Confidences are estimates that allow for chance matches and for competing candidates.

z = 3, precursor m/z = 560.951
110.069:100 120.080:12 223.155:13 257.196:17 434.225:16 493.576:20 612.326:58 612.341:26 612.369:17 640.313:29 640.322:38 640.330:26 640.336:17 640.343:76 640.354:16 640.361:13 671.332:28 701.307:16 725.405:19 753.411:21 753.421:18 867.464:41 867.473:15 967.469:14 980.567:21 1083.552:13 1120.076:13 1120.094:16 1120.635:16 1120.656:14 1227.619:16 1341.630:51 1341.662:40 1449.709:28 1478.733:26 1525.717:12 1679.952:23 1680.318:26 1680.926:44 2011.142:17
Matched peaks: y7 701.307, b5 640.330, b6 753.411, b7 867.464, b7 2+ 434.225, b8 980.567, b9 1083.552, b11 1227.619, b12 1341.662, b12 2+ 671.332, b13 1478.733, a5 612.341, imm H 110.069, imm F 120.080
Interpretation: AQRFHINLCSGNHIA (prob. 99%)
Mods: none
Formula: C72H113N25O20S
Share of listed intensity explained: 39%
Protein's organism: Homo sapiens
Precursor neutral mass: 1679.831 Da
Stretches of unproven order: A1-H5, S10-G11, I14-A15

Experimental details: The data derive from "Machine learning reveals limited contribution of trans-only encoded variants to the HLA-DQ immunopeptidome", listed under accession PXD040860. The sample was sourced from Homo sapiens. Sample details: run type: fraction series; strain: IHW09060; material: HLA-homozygous B lymphoblastoid cells; medium: RPMI with 15% fetal bovine serum and sodium pyruvate; extract: HLA-DQ-bound peptides (SPVL3 antibody affinity eluate); fraction: RP-HPLC fraction 21. Protease digestion: not performed. MS instrument: TripleTOF 5600.